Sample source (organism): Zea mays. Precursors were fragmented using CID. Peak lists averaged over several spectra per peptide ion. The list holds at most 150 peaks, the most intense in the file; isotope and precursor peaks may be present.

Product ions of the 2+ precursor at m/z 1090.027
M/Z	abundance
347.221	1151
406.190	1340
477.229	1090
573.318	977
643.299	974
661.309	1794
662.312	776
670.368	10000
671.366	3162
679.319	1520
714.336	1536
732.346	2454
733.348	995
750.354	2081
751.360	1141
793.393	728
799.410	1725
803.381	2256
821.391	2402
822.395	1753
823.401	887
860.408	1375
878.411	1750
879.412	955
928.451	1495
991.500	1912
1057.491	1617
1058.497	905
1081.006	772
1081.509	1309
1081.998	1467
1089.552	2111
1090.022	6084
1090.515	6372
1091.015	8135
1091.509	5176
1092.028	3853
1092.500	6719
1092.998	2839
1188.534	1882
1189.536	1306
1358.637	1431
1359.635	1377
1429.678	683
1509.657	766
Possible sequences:
1) EYLATTAAGLMEEEPPESLK (confidence 99%)
Explained intensity: 83%; Bonds covered: 13 of 19; Residues whose order the peaks leave open: E1-L3, P16-E17, S18-K20
Ions assigned: 347.221 [y3], 573.318 [y5], 670.368 [y6], 799.410 [y7], 928.451 [y8], 1057.491 [y9], 1188.534 [y10], 1358.637 [y12], 1429.678 [y13], 406.190 [b3], 477.229 [b4], 679.319 [b6], 750.354 [b7], 821.391 [b8], 878.411 [b9], 991.500 [b10], 1509.657 [b14], 661.309 [b6-H2O], 732.346 [b7-H2O], 803.381 [b8-H2O], 860.408 [b9-H2O], 793.393 [a8], 1081.006 [precursor-H2O(2+)], 1081.509 [precursor-NH3(2+)], 1090.022 [precursor(2+)], 662.312 [b6-H2O 13C], 671.366 [y6 13C], 733.348 [b7-H2O 13C], 751.360 [b7 13C], 822.395 [b8 13C], 823.401 [b8 13C2], 879.412 [b9 13C], 1058.497 [y9 13C], 1081.998 [precursor-NH3(2+) 13C], 1090.515 [precursor(2+) 13C], 1091.015 [precursor(2+) 13C2], 1091.509 [precursor(2+) 13C3], 1189.536 [y10 13C], 1359.635 [y12 13C]